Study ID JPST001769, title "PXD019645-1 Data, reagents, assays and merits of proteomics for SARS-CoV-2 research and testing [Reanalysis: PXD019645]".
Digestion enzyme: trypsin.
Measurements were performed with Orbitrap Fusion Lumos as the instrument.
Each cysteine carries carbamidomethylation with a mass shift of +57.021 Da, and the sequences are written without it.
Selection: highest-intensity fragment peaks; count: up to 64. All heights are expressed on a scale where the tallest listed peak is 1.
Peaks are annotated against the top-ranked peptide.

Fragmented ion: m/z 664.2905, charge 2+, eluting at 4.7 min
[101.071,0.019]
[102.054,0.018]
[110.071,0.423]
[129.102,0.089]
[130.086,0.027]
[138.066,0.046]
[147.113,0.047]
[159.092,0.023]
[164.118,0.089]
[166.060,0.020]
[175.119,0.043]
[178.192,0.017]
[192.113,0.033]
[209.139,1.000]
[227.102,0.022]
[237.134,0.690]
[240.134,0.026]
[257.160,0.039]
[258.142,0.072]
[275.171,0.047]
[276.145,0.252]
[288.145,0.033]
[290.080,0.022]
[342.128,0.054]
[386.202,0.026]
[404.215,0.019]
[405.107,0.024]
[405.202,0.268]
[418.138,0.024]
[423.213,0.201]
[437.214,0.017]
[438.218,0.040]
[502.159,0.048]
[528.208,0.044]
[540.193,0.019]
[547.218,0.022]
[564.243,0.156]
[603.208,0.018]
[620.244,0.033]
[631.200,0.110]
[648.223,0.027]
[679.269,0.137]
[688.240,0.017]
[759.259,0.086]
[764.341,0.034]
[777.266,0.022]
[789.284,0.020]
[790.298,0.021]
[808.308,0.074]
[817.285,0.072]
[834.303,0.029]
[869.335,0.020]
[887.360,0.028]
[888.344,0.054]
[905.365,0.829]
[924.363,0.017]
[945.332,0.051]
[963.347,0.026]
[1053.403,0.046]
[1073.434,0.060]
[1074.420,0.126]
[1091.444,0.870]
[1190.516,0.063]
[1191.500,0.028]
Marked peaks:
209.139 a2
1091.444 y8
905.365 y7
237.134 b2
110.071 immonium H
405.202 b3-H2O
423.213 b3
564.243 y4
679.269 y5
1074.420 y8-NH3
631.200 int(PEDCE)
129.102 y1-H2O
759.259 int(PEDCEQ)
808.308 y6
258.142 y2-NH3
1190.516 y9
1073.434 y8-H2O
342.128 int(PED)
888.344 y7-NH3
502.159 int(PEDC)
275.171 y2
147.113 y1
1053.403 b8
528.208 int(WPED)
257.160 y2-H2O
764.341 b6
887.360 y7-H2O
130.086 y1-NH3
386.202 y3-H2O
405.107 int(EDC)
418.138 int(CEQ)
159.092 immonium W
547.218 y4-NH3
227.102 int(PE)
290.080 int(CE)
790.298 y6-H2O
404.215 y3
101.071 immonium Q
102.054 immonium E
924.363 b7
Proposed peptide: HVWPEDCEQK
Match confidence: 99%
Lower-ranked matches: none
Elemental formula: C57H82N16O19S | Precursor mass error: +0.1 ppm | Backbone bonds with an ion: 9 of 9 | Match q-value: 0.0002